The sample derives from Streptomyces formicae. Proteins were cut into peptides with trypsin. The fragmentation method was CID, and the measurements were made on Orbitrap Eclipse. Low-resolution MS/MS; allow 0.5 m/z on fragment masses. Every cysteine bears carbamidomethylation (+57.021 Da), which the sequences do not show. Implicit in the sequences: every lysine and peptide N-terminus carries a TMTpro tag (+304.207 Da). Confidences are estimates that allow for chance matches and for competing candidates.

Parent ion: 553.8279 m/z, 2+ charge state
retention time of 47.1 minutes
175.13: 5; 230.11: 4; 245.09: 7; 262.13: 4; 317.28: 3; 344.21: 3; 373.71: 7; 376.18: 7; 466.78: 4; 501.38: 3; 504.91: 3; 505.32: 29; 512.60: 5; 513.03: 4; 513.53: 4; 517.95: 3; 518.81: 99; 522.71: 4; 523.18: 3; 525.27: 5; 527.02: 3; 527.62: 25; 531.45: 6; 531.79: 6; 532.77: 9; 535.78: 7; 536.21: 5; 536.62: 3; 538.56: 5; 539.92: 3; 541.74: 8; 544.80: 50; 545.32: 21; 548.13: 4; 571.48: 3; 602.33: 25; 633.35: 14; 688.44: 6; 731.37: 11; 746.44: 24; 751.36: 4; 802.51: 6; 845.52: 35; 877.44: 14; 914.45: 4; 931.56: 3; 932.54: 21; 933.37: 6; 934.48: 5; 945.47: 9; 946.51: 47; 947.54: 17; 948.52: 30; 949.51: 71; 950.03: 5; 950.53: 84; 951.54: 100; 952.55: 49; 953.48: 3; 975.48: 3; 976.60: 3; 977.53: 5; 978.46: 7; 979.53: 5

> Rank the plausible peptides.
AEQLVSR (firm)

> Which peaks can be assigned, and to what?
544.80 (precursor-H2O^2), 845.52 (b5), 505.32 (b2), 602.33 (y5), 746.44 (b4), 932.54 (b6), 633.35 (b3), 731.37 (y6), 245.09 (y2-NH3), 376.18 (b1), 933.37 (b6 iso1), 175.13 (y1), 914.45 (b6-H2O), 262.13 (y2), 344.21 (y3-NH3)

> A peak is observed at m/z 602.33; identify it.
The annotation at m/z 602.33 is y5, which stands for the last 5 residues (QLVSR), charge 1+.

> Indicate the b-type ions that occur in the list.
b1, b2, b3, b4, b5 and b6.